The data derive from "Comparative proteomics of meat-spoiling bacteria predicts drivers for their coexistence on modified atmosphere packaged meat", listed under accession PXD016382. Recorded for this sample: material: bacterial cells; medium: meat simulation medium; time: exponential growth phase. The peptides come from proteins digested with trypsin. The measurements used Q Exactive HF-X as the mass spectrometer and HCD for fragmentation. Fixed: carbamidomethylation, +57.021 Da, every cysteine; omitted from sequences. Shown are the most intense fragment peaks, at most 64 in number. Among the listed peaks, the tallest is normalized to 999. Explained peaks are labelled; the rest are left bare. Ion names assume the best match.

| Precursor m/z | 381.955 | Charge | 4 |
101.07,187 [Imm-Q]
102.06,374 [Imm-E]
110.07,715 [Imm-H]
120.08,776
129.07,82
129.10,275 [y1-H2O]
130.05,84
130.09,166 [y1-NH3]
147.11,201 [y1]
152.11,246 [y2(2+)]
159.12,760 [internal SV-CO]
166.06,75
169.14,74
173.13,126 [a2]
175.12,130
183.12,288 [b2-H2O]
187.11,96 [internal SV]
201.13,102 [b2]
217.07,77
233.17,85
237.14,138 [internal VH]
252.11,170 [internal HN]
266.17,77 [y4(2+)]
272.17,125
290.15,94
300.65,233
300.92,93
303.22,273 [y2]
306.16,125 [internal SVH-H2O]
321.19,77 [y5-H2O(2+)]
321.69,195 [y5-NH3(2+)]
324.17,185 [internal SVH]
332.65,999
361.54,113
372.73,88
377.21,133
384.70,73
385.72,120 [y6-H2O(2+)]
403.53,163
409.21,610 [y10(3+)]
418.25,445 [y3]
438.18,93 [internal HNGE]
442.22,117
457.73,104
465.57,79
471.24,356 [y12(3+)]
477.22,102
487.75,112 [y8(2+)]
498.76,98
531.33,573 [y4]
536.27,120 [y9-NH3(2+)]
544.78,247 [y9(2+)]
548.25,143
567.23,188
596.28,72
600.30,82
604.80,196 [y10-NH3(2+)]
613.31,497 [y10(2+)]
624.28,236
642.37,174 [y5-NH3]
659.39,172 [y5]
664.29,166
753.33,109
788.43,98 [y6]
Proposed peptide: LSVHNGEEQLDRK
Certainty: 99%
Source protein: HPr kinase/phosphorylase (hprK, A0AAW9JVU7); Protein positions: 16-28; Species: Carnobacterium maltaromaticum; Precursor neutral mass: 1523.791 Da; Order not shown by the fragments: G6-E7